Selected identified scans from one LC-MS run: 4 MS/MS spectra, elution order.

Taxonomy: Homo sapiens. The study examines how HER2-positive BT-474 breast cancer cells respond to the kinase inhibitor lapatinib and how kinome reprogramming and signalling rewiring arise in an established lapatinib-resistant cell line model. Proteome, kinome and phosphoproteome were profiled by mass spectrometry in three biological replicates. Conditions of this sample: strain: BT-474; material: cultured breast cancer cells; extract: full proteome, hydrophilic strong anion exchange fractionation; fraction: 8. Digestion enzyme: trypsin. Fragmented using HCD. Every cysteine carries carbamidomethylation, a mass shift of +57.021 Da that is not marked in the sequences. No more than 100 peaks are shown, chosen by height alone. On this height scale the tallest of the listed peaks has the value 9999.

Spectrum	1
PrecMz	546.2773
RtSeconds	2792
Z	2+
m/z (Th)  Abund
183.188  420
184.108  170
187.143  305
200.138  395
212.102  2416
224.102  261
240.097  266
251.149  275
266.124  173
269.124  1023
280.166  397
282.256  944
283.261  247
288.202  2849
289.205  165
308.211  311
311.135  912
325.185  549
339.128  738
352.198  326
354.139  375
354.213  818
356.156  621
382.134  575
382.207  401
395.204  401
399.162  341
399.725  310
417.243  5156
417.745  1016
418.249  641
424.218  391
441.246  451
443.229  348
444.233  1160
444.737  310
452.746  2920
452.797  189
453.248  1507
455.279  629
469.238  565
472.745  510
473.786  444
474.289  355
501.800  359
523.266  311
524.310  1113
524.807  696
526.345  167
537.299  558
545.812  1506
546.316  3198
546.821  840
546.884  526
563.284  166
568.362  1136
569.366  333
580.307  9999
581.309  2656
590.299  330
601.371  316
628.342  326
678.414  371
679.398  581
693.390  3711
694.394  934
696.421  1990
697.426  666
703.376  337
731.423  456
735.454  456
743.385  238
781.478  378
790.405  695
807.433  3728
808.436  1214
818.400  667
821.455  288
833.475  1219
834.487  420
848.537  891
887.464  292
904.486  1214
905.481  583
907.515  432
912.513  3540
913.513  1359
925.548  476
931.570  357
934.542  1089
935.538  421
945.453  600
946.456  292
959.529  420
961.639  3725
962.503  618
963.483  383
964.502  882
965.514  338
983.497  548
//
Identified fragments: 288.202: y2 +LR | 417.243: y3 +E | 580.307: y4 +Y | 693.390: y5 +I | 807.433: y6 +N | 904.486: y7 +P | 452.746: y7++ | 399.162: b4 | 563.284: y4-NH3 | 790.405: y6-NH3 | 887.464: y7-NH3 | 444.233: y7-NH3++ | 472.745: y8-NH3++ | 382.134: b4-NH3 | 184.108: internal-PN-CO | 212.102: internal-PN | 269.124: internal-GPN | 325.185: internal-PNI | 382.207: internal-GPNI | 289.205: y2 13C | 418.249: y3 13C | 444.737: y7-NH3++ 13C | 453.248: y7++ 13C | 581.309: y4 13C | 694.394: y5 13C | 808.436: y6 13C
Best match: [Carbamyl]-SGPNIYELR
Estimated confidence: 99%
Formula: C47H74N14O16; Protein's organism: Homo sapiens; Stretches of unproven order: S1-G2, L8-R9

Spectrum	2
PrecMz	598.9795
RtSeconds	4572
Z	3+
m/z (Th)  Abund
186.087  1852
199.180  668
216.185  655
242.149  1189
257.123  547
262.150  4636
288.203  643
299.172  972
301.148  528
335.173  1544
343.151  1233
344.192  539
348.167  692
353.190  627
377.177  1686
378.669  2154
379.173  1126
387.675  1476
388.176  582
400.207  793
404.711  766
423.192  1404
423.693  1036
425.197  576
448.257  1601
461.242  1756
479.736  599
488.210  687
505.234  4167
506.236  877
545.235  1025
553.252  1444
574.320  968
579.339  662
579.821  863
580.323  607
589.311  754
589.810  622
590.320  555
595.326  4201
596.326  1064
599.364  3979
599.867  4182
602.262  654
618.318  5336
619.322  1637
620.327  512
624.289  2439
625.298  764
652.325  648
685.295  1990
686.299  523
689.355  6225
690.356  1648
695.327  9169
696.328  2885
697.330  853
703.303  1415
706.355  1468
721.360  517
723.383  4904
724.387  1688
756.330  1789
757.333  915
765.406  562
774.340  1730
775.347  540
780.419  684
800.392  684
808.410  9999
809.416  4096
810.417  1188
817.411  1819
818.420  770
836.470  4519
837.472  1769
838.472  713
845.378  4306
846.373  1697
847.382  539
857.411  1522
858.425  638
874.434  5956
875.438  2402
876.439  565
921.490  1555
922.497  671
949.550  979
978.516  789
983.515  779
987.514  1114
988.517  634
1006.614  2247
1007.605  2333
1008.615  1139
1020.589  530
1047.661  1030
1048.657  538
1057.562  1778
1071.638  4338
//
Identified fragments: 262.150: y2 +SR | 377.177: y3 +D | 505.234: y4 +Q | 618.318: y5 +L | 689.355: y6 +A | 817.411: y7 +Q | 874.434: y8 +G | 987.514: y9 +L | 425.197: b3 +[Carbamyl]-LMH | 553.252: b4 +Q | 624.289: b5 +A | 695.327: b6 +A | 348.167: b6++ | 808.410: b7 +L | 404.711: b7++ | 921.490: b8 +L | 978.516: b9 +G | 589.311: b11++ +QA | 488.210: y4-NH3 | 301.148: y5-NH3++ | 800.392: y7-NH3 | 400.207: y7-H2O++ | 857.411: y8-NH3 | 780.419: a7 | 186.087: internal-GQ | 242.149: internal-LQ | 257.123: internal-GQA | 299.172: internal-LGQ | 506.236: y4 13C | 589.810: b11++ 13C | 619.322: y5 13C | 620.327: y5 13C2 | 625.298: b5 13C | 690.356: y6 13C | 696.328: b6 13C | 697.330: b6 13C2 | 809.416: b7 13C | 810.417: b7 13C2 | 818.420: y7 13C | 875.438: y8 13C | 876.439: y8 13C2 | 922.497: b8 13C | 988.517: y9 13C
Best match: [Carbamyl]-LMHQAALLGQALQDSR
Estimated confidence: 99%
Formula: C75H127N25O24S; Protein's organism: Homo sapiens; Stretches of unproven order: L1-H3, S15-R16

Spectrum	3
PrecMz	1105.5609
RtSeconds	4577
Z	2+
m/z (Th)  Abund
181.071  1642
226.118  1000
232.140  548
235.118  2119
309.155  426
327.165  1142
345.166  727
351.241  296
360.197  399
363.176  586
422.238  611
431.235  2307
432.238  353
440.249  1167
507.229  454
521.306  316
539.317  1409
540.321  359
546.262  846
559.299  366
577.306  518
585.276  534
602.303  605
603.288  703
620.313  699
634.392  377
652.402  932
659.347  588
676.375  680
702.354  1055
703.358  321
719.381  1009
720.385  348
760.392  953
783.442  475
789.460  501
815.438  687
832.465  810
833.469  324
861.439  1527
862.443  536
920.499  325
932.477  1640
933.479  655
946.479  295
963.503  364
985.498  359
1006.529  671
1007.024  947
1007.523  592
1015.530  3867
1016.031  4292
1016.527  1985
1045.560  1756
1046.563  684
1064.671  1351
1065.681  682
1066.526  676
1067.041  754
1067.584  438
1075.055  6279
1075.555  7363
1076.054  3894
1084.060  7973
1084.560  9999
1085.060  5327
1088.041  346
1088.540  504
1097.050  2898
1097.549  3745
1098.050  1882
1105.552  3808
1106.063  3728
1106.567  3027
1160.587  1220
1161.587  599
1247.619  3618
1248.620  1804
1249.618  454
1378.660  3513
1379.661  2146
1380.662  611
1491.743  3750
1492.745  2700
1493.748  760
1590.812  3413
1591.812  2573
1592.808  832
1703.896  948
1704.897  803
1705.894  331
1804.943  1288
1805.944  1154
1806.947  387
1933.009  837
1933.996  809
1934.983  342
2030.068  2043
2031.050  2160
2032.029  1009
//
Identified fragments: 232.140: y2 +GR | 360.197: y3 +Q | 431.235: y4 +A | 546.262: y5 +D | 659.347: y6 +L | 760.392: y7 +T | 861.439: y8 +T | 932.477: y9 +A | 1045.560: y10 +L | 1160.587: y11 +D | 1247.619: y12 +S | 1378.660: y13 +M | 1491.743: y14 +L | 1590.812: y15 +V | 1703.896: y16 +I | 1804.943: y17 +T | 1933.009: y18 +Q | 2030.068: y19 +P | 1015.530: y19++ | 181.071: b1 +[Carbamyl]-H | 507.229: b4 +PQT | 620.313: b5 +I | 719.381: b6 +V | 832.465: b7 +L | 963.503: b8 +M | 1006.529: y19-H2O++ | 1007.024: y19-NH3++ | 602.303: b5-H2O | 603.288: b5-NH3 | 702.354: b6-NH3 | 815.438: b7-NH3 | 946.479: b8-NH3 | 1097.050: parent-NH3++ | 226.118: internal-PQ | 309.155: internal-PQT-H2O | 327.165: internal-PQT | 440.249: internal-PQTI | 539.317: internal-PQTIV | 652.402: internal-PQTIVL | 432.238: y4 13C | 540.321: internal-PQTIV 13C | 703.358: b6-NH3 13C | 720.385: b6 13C | 833.469: b7 13C | 862.443: y8 13C | 933.479: y9 13C | 1007.523: y19-NH3++ 13C | 1016.031: y19++ 13C | 1016.527: y19++ 13C2 | 1046.563: y10 13C | 1097.549: parent-NH3++ 13C | 1098.050: parent-NH3++ 13C2 | 1161.587: y11 13C | 1248.620: y12 13C | 1249.618: y12 13C2 | 1379.661: y13 13C | 1380.662: y13 13C2 | 1492.745: y14 13C | 1493.748: y14 13C2 | 1591.812: y15 13C | 1592.808: y15 13C2 | 1704.897: y16 13C | 1705.894: y16 13C2 | 1805.944: y17 13C | 1806.947: y17 13C2 | 1933.996: y18 13C | 1934.983: y18 13C2
Best match: [Carbamyl]-HPQTIVLMSDLATTLDAQGR
Estimated confidence: 99%
Formula: C93H156N28O32S; Protein's organism: Homo sapiens; Stretches of unproven order: G19-R20

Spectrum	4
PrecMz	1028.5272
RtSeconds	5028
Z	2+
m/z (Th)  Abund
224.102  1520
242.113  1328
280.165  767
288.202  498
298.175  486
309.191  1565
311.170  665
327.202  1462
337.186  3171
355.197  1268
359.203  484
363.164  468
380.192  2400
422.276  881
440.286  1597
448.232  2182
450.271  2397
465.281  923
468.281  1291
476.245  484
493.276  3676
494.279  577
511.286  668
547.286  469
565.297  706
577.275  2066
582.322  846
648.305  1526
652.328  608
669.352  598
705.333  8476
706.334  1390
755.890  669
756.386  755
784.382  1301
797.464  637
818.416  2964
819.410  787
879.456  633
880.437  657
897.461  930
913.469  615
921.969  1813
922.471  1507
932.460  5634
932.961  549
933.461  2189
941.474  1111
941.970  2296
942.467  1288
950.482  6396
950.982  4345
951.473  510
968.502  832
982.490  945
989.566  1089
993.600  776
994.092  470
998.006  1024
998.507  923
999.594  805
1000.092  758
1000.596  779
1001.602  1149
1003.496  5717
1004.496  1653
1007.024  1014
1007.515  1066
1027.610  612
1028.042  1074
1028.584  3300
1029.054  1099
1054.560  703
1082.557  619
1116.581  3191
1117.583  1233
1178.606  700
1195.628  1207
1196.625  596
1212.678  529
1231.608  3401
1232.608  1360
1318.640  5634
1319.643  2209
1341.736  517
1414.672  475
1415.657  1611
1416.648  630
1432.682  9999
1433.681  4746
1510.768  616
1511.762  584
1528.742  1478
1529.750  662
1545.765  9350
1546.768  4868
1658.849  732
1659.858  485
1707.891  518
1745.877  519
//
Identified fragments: 288.202: y2 +LR | 448.232: y3 +C | 577.275: y4 +E | 648.305: y5 +A | 705.333: y6 +G | 818.416: y7 +L | 932.460: y8 +N | 1003.496: y9 +A | 1116.581: y10 +L | 1231.608: y11 +D | 1318.640: y12 +S | 1432.682: y13 +N | 1545.765: y14 +L | 1658.849: y15 +I | 1745.877: y16 +S | 921.969: y17++ +P | 950.482: y18++ +G | 311.170: b3 +[Carbamyl]-IGP | 511.286: b5 +SI | 1414.672: y13-H2O | 1415.657: y13-NH3 | 1528.742: y14-NH3 | 941.474: y18-H2O++ | 941.970: y18-NH3++ | 380.192: b4-H2O | 493.276: b5-H2O | 224.102: internal-GPS-H2O | 242.113: internal-GPS | 280.165: internal-PSI-H2O | 298.175: internal-PSI | 355.197: internal-GPSI | 494.279: b5-H2O 13C | 706.334: y6 13C | 922.471: y17++ 13C | 933.461: y8 13C | 942.467: y18-NH3++ 13C | 950.982: y18++ 13C | 1004.496: y9 13C | 1117.583: y10 13C | 1232.608: y11 13C | 1319.643: y12 13C | 1416.648: y13-NH3 13C | 1433.681: y13 13C | 1529.750: y14-NH3 13C | 1546.768: y14 13C | 1659.858: y15 13C
Best match: [Carbamyl]-IGPSILNSDLANLGAECLR
Estimated confidence: 99%
Formula: C86H146N26O30S; Protein's organism: Homo sapiens; Stretches of unproven order: L18-R19